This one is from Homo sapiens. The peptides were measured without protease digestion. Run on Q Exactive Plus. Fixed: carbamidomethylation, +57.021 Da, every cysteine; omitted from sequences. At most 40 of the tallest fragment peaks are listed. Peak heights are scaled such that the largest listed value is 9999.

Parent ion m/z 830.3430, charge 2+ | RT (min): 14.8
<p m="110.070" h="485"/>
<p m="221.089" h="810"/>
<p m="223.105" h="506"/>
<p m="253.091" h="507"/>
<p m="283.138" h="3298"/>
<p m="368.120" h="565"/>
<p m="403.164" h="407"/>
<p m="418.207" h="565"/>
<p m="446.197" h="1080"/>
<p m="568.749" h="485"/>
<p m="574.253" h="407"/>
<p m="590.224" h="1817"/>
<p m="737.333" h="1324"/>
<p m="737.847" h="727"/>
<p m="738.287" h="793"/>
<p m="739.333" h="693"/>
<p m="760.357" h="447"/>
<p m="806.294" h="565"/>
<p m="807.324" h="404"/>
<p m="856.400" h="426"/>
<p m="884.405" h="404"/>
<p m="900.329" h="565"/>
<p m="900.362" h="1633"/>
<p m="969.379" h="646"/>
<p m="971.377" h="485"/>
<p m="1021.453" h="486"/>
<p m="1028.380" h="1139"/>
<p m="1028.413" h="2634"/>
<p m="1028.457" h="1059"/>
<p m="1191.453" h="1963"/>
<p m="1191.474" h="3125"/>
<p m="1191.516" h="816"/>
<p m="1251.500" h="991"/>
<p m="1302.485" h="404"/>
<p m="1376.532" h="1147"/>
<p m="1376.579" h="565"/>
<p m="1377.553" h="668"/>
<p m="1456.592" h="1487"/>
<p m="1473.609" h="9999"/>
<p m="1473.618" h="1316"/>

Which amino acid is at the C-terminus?
Phenylalanine, i.e. F.

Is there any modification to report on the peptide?
No, none to report.

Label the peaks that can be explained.
y2 = 223.105, y5 = 590.224, y7 = 900.362, y8 = 971.377, y9 = 1028.413, y10 = 1191.474, y12 = 1376.532, y13 = 1473.609, y11-NH3 = 1302.485, y13-NH3 = 1456.592, internal HD = 253.091, internal PGQ = 283.138, internal HDD = 368.120, imm H = 110.070

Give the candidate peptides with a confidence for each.
DAPGQYGAYFHDDGF - secure

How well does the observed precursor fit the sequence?
Theoretical m/z = 830.3392, thus error = +4.6 ppm.

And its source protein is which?
Basement membrane-specific heparan sulfate proteoglycan core protein (HSPG2, P98160), residues 4197 to 4211.

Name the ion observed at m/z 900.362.
m/z 900.362 is assigned as y7, that is, the last 7 residues (YFHDDGF), charge 1+.

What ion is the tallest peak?
The ion y13 accounts for m/z 1473.609: the last 13 residues (PGQYGAYFHDDGF), charge 1+.